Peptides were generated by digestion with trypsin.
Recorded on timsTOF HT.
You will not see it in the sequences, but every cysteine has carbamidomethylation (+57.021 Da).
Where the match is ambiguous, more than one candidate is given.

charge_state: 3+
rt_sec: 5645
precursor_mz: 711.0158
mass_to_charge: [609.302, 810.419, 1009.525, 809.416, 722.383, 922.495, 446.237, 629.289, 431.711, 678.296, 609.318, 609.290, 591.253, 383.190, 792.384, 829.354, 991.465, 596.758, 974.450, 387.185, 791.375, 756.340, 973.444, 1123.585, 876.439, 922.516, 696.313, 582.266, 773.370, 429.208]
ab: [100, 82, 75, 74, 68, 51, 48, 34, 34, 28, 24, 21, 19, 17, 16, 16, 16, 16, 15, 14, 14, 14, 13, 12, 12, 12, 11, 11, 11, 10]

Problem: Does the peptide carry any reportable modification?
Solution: Negative.

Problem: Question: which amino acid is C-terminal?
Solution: The residue is arginine (R).

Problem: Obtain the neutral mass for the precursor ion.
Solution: The value is 2130.026 Da, the product of (m/z − 1.00728) and 3.

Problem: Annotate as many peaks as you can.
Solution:
* 446.237 = y4
* 609.302 = y5
* 722.383 = y6
* 809.416 = y7
* 922.495 = y8
* 1009.525 = y9
* 591.253 = b5
* 678.296 = b6
* 791.375 = b7
* 991.465 = b9
* 429.208 = y4-NH3
* 792.384 = y7-NH3
* 773.370 = b7-H2O
* 973.444 = b9-H2O
* 974.450 = b9-H2O isotope

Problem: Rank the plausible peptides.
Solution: QYAPMSIAEMSLSLYAAER (0.99)

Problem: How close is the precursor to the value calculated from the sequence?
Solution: The expected m/z is 711.0115, making the error +6.1 ppm.

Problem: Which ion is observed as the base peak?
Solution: That peak, m/z 609.302, is y5: the last 5 residues (YAAER), charge 1+.

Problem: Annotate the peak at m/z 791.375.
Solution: Ion b7 is the peak at m/z 791.375: the first 7 residues (QYAPMSI), charge 1+.